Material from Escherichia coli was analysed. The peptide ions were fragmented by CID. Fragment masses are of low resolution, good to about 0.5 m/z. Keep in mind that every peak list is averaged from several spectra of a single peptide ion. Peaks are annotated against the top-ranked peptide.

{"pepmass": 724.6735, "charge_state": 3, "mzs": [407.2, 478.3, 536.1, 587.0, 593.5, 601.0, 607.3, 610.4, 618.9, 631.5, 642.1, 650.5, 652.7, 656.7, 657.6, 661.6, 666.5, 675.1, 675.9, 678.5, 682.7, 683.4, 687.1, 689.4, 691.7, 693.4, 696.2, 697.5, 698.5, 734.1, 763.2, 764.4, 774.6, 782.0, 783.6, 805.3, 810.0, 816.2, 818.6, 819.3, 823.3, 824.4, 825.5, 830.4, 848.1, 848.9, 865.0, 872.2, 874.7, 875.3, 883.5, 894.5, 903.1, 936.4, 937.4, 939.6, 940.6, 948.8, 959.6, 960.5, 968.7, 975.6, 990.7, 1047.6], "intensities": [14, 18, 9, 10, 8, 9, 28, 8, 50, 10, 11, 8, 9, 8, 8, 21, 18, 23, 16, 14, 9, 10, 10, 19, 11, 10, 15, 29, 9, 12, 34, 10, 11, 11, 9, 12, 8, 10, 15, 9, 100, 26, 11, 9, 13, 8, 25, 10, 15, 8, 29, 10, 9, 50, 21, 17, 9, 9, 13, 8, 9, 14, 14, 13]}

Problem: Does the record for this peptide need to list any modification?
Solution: Yes, as follows: oxidation on M12.

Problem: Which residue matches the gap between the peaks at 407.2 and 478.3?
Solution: Delta = 71.1; match: alanine (A) (residue mass 71.0).

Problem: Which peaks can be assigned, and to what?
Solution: y3 = 407.2; y4 = 478.3; y5 = 607.3; y7 = 823.3; y8 = 936.4; y11 2+ = 656.7; y13 2+ = 734.1; y18 2+ = 968.7; b8 = 763.2; b10 = 975.6; b12 2+ = 618.9; b15 2+ = 783.6; b16 2+ = 848.1; b17 2+ = 883.5; y7 isotope = 824.4; y8 isotope = 937.4

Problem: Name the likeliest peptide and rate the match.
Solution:
- VHLADGLGPDNM(ox)LSEEAMTR: very high

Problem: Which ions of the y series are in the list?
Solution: y3, y4, y5, y7, y8, y11, y13 and y18.

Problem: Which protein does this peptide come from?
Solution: Exopolyphosphatase (ppx, P0AFL6), residues 45 to 64.

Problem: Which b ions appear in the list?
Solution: b8, b10, b12, b15, b16 and b17.